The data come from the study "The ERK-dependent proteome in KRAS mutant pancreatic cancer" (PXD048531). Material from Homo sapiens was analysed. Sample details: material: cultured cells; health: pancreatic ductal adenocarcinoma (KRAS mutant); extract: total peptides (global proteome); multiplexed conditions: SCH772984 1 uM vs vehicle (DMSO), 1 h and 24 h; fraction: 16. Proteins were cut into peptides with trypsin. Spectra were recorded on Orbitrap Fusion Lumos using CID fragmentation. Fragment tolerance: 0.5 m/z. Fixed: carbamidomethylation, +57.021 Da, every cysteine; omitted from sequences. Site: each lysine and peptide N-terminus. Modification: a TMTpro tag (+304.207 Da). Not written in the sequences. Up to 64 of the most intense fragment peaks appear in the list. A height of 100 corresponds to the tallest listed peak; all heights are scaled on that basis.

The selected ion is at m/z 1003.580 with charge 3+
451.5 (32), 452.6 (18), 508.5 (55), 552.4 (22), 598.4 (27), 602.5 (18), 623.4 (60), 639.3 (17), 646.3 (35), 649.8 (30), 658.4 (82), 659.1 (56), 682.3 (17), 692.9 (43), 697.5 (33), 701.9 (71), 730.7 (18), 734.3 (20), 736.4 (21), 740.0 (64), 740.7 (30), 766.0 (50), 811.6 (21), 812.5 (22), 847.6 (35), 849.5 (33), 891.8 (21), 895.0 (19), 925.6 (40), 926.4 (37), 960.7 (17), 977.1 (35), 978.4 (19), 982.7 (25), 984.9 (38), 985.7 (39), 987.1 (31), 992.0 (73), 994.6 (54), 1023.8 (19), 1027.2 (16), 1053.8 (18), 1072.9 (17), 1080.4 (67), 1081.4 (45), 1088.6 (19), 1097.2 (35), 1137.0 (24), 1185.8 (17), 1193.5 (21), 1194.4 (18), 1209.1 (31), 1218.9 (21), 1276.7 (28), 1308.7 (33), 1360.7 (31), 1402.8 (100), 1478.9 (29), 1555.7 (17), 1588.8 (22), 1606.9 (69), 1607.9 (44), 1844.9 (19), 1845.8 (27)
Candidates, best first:
#1 STVAALLQNLYQPTGGQLLLDGK (confidence 99%)
PTMs: only the fixed ones | Elemental formula: C123[13C]14H228N30[15N]4O40 | Monoisotopic mass: 3007.7203 Da | Backbone bonds with an ion: 10 of 22 | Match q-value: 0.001 | Protein: Antigen peptide transporter 1 (TAP1, Q03518) | Species: Homo sapiens | Measured neutral mass: 3007.718 Da | Order taken from the database: S1-V3, L6-Q8, N9-Y11, P13-L18
Explained peaks: y(1) (451.5), y(2) (508.5), y(3) (623.4), y(4) (736.4), y(5) (849.5), y(11) (1402.8), y(11)^2+ (701.9), y(12)^2+ (766.0), y(20)^2+ (1209.1), b(5) (734.3), b(8) (1088.6), b(11) (1478.9), b(11)^2+ (740.0), b(12) (1606.9), b(18)^2+ (1080.4), b(19)^2+ (1137.0), b(9)-17 (1185.8), b(12)-18 (1588.8), y(13)^2+ or b(6) (847.6), b(12) isotope (1607.9)